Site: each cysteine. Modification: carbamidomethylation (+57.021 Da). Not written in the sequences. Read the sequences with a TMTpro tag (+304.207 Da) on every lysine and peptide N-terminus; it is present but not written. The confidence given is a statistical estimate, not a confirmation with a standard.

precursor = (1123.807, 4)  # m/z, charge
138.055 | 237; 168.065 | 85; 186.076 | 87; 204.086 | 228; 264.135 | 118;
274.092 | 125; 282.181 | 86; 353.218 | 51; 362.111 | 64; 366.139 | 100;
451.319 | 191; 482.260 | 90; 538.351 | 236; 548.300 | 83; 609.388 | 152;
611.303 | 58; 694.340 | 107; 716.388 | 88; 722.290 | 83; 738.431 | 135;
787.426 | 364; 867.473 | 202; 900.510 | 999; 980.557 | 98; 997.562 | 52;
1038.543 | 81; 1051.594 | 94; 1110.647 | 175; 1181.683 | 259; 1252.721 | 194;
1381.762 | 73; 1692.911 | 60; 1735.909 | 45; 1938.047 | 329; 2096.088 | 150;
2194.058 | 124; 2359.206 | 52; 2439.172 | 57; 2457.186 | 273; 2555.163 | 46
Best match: DQPAALPLAAEETVNLPPS[Phospho]PPPS[Phospho]PASEQTAALEEASK - 0.85; DQPAALPLAAEETVNLPPS[Phospho]PPPSPAS[Phospho]EQTAALEEASK - 0.05
Modified residues: phosphorylation on S19 and phosphorylation on S23 | Monoisotopic mass: 4491.1996 Da | Matched intensity: 78% | Bonds covered: 19 of 36 | Organism: Rattus norvegicus | Measured neutral mass: 4491.199 Da | Stretches of unproven order: D1-Q2, P3-A4, E12-L16, P17-S19, P20-S23, P24-A30
Assignments under the best match:
138.055 | 237 "none"; 168.065 | 85 "none"; 186.076 | 87 "none"; 204.086 | 228 "none"; 264.135 | 118 "none";
274.092 | 125 "none"; 282.181 | 86 "internal-ALP"; 353.218 | 51 "internal-PAAL"; 362.111 | 64 "internal-PPS[Phospho]"; 366.139 | 100 "none";
451.319 | 191 "y1"; 482.260 | 90 "internal-PLAAE"; 538.351 | 236 "y2"; 548.300 | 83 "b2"; 609.388 | 152 "y3";
611.303 | 58 "internal-PLAAEE"; 694.340 | 107 "none"; 716.388 | 88 "b4"; 722.290 | 83 "none"; 738.431 | 135 "y4";
787.426 | 364 "b5"; 867.473 | 202 "y5"; 900.510 | 999 "b6"; 980.557 | 98 "y6"; 997.562 | 52 "b7";
1038.543 | 81 "none"; 1051.594 | 94 "y7"; 1110.647 | 175 "b8"; 1181.683 | 259 "b9"; 1252.721 | 194 "b10";
1381.762 | 73 "b11"; 1692.911 | 60 "b14-H2O"; 1735.909 | 45 "y14"; 1938.047 | 329 "b16"; 2096.088 | 150 "y18-H3PO4";
2194.058 | 124 "y18"; 2359.206 | 52 "none"; 2439.172 | 57 "none"; 2457.186 | 273 "y21-H3PO4"; 2555.163 | 46 "y21"

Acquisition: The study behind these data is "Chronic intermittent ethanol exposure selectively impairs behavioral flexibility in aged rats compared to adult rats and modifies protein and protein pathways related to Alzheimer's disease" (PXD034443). Sample: Rattus norvegicus. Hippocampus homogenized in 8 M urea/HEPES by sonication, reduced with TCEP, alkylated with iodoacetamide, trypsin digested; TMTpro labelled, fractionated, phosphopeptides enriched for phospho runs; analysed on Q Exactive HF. The sample: material: hippocampus; time: aged (70 weeks old at start); extract: phosphopeptide enrichment; tmt mix: ethanol gavage and water gavage rats; fraction: 5. The proteins underwent trypsin digestion. Source instrument: Q Exactive HF.